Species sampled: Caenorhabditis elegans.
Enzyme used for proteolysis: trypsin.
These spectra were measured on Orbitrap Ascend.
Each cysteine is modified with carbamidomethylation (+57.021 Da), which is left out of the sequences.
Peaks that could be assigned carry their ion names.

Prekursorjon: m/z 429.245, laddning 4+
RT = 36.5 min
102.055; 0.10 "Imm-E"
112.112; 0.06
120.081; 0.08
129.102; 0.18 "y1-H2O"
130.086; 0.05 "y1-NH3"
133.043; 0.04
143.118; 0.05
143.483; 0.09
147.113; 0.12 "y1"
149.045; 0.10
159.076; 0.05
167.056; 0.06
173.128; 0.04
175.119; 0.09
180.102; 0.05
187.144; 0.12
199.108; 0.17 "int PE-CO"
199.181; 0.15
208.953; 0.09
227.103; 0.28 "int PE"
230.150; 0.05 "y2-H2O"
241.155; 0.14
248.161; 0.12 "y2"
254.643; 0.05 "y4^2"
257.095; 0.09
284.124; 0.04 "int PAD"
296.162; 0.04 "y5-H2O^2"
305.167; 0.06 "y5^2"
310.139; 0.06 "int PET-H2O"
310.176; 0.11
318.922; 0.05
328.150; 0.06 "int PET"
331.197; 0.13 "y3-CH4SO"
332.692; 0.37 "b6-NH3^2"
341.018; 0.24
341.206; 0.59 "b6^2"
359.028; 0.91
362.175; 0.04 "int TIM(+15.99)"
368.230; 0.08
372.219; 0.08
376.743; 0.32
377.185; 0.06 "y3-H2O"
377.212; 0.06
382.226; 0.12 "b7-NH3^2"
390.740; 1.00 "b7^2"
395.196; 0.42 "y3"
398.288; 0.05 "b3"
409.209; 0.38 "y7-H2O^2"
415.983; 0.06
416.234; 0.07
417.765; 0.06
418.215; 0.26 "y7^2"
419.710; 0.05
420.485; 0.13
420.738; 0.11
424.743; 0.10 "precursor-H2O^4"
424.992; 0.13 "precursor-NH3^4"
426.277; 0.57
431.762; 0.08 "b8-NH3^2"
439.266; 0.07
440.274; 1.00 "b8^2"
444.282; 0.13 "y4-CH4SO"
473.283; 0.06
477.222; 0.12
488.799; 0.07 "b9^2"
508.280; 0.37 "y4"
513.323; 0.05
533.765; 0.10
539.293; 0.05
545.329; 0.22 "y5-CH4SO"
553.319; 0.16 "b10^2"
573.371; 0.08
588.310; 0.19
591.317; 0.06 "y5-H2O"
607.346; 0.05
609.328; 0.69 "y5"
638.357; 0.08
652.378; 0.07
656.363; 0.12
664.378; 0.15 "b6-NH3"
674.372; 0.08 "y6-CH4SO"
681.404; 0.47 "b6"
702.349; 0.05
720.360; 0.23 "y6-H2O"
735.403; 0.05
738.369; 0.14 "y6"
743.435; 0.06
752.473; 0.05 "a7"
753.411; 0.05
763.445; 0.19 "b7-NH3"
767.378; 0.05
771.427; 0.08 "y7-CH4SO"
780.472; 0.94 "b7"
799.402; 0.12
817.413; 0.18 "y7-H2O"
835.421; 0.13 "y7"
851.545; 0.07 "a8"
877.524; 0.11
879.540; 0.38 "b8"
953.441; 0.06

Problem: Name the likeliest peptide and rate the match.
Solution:
  KIRPADVVPETIM(+15.99)TK (99%)